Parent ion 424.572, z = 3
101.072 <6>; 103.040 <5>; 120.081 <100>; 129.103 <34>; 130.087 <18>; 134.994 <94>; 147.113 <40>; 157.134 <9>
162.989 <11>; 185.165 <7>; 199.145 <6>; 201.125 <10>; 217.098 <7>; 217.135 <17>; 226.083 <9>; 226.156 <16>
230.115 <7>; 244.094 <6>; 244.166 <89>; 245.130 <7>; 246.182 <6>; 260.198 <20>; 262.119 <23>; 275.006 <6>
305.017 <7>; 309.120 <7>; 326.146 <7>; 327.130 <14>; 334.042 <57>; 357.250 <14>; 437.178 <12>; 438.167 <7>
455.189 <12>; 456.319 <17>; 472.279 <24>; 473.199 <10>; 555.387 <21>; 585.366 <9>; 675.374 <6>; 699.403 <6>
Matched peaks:
| m/z | ion |
|---|---|
| 147.113 | y1 |
| 244.166 | y2 |
| 357.250 | y3 |
| 456.319 | y4 |
| 555.387 | y5 |
| 244.094 | b2 |
| 473.199 | b4 |
| 129.103 | y1-H2O |
| 130.087 | y1-NH3 |
| 226.156 | y2-H2O |
| 226.083 | b2-H2O |
| 327.130 | b3-H2O |
| 455.189 | b4-H2O |
| 199.145 | int. VV |
| 217.135 | int. PF-CO |
| 230.115 | int. TQ |
| 245.130 | int. PF |
| 101.072 | imm. Q |
| 120.081 | imm. F |
Call: ENTQPFVVLPK
Match probability: 99%
Modifications: none; Theoretical neutral mass: 1270.6921 Da; Protein: Protein Niban 1 (NIBAN1, Q9BZQ8); Position in protein: 150-160; Organism: Homo sapiens; Measured neutral mass: 1270.694 Da

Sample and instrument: Source species: Homo sapiens. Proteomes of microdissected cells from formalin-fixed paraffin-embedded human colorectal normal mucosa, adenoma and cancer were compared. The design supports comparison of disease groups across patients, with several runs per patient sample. Sample details: material: colorectal tissue, microdissected cells (FFPE); clinical group: normal mucosa. The proteins had been digested by trypsin. Fragmentation method: HCD.